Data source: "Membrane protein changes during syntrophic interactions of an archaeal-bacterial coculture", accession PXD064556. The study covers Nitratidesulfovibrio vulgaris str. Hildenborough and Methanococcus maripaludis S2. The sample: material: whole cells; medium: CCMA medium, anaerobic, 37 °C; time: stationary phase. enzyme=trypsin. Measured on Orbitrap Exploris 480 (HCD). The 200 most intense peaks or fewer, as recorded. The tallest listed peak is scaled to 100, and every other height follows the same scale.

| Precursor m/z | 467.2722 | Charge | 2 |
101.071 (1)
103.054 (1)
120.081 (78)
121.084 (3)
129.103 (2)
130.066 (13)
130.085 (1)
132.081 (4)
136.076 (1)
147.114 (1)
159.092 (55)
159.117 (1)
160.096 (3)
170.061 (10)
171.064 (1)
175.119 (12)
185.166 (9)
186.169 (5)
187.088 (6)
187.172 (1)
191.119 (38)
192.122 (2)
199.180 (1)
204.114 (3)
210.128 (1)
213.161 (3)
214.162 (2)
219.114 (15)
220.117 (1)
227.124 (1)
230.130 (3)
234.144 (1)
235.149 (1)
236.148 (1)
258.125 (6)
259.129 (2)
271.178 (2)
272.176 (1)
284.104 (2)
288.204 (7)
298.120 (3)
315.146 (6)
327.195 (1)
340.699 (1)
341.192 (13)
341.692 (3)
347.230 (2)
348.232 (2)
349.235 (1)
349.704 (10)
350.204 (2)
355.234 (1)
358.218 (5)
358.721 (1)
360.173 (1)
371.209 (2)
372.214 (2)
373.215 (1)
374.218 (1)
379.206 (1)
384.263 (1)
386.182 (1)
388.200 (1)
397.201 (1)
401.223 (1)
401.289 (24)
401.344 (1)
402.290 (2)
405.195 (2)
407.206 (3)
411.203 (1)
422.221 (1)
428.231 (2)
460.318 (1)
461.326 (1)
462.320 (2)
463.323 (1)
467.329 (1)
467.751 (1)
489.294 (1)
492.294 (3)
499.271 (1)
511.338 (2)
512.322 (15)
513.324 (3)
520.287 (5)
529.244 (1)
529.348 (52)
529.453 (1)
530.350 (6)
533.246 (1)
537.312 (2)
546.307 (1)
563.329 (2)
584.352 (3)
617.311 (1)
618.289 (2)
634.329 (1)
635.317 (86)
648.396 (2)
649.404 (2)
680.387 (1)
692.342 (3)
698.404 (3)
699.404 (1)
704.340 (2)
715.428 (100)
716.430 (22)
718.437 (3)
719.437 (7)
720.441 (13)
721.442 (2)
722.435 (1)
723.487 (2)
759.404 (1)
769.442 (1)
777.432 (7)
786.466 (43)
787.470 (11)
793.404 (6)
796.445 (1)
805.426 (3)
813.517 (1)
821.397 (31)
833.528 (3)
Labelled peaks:
175.119,y1 +R
288.204,y2 +I
401.289,y3 +L
529.348,y4 +Q
715.428,y5 +W
358.218,y5(2+)
786.466,y6 +A
219.114,b2 +FA
405.195,b3 +W
271.178,y2-NH3
384.263,y3-NH3
511.338,y4-H2O
512.322,y4-NH3
698.404,y5-NH3
349.704,y5-NH3(2+)
769.442,y6-NH3
191.119,a2
230.130,AW-CO internal
258.125,AW internal
315.146,WQ internal
355.234,QLI internal
386.182,AWQ internal
428.231,WQL internal
499.271,AWQL internal
101.071,Q immonium
120.081,F immonium
159.092,W immonium
121.084,F immonium 13C
160.096,W immonium 13C
192.122,a2 13C
220.117,b2 13C
259.129,AW internal 13C
350.204,y5-NH3(2+) 13C
358.721,y5(2+) 13C
402.290,y3 13C
513.324,y4-NH3 13C
530.350,y4 13C
699.404,y5-NH3 13C
716.430,y5 13C
787.470,y6 13C
Top hit: FAWQLIR
Confidence: very high, 99%
Next best: none
Mods: none; Theoretical neutral mass: 932.5232 Da; Precursor mass error: +7.1 ppm; Explained intensity: 63%; Protein: Membrane protein, putative (DVU_1252, Q72CN1); Location: 553-559; Species: Nitratidesulfovibrio vulgaris; Neutral mass: 932.530 Da; Stretches of unproven order: none